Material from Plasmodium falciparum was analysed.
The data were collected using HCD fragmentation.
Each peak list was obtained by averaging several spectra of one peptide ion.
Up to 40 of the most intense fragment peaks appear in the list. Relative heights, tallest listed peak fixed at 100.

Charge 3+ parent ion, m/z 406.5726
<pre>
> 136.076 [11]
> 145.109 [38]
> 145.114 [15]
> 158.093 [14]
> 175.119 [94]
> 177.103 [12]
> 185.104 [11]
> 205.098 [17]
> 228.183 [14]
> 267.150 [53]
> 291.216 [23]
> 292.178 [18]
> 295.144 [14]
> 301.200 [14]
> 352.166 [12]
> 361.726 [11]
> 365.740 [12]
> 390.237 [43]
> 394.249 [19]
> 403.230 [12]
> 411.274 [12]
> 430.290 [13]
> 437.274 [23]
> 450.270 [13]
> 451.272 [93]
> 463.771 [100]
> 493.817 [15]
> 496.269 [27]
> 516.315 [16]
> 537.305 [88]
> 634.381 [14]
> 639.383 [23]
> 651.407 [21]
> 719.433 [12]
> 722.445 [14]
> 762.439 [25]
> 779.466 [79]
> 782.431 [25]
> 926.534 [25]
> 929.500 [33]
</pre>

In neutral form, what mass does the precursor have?
1216.696 Da. Working: subtract the proton mass 1.00728 from the m/z, then multiply by 3.

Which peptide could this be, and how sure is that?
  (itraq4)-FFGAGFK(itraq4)R 99%

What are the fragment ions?
175.119 y1 | 651.407 y4 | 722.445 y5 | 361.726 y5++ | 779.466 y6 | 390.237 y6++ | 926.534 y7 | 463.771 y7++ | 292.178 b1 | 496.269 b3 | 158.093 y1-NH3 | 430.290 y2-NH3 | 634.381 y4-NH3 | 762.439 y6-NH3 | 177.103 internal FG-CO | 205.098 internal FG | 145.109 whole tag

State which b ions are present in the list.
b1 and b3.

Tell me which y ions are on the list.
y1, y4, y5, y6 and y7.

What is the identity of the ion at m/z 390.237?
The ion y6++ accounts for m/z 390.237: the last 6 residues (GAGFKR), charge 2+.